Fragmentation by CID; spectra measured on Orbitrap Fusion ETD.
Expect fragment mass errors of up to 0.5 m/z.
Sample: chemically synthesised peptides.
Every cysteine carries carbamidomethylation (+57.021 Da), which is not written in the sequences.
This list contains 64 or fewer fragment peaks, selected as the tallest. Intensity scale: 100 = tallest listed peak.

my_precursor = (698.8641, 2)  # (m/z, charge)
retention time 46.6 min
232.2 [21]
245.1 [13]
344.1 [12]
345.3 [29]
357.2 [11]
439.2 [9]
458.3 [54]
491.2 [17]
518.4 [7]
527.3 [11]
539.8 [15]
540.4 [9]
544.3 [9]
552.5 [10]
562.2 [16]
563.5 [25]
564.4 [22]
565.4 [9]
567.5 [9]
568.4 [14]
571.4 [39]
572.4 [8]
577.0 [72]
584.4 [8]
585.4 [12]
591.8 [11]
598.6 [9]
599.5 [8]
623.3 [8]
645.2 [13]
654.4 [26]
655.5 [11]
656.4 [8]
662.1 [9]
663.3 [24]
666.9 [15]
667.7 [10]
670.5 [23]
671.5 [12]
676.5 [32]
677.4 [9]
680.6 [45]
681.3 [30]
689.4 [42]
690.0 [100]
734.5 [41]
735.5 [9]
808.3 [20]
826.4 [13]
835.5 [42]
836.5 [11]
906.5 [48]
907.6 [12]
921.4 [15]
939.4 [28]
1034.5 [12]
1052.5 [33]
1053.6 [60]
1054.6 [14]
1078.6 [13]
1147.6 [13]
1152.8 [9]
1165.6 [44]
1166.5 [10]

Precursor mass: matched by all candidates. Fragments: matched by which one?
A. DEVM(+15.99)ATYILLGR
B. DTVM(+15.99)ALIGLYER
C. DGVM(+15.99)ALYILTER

A - DEVM(+15.99)ATYILLGR. b and y ions that find a matching peak: 20 for A, 0 for B and 3 for C.

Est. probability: 0.99
Peaks accounted for:
y2	232.2
b2	245.1
b3	344.1
y3	345.3
y4	458.3
b4	491.2
y9-H2O++	518.4
y9++	527.3
b5-H2O	544.3
b5	562.2
y5	571.4
y5 iso1	572.4
y10++	577.0
b6-H2O	645.2
b6	663.3
p-H2O++	690.0
y6	734.5
y6 iso1	735.5
b7-H2O	808.3
b7	826.4
y7	835.5
y7 iso1	836.5
y8	906.5
y8 iso1	907.6
b8-H2O	921.4
b8	939.4
b9-H2O	1034.5
b9	1052.5
y9	1053.6
y9 iso1	1054.6
b10-H2O	1147.6
y10	1152.8
b10	1165.6
b10 iso1	1166.5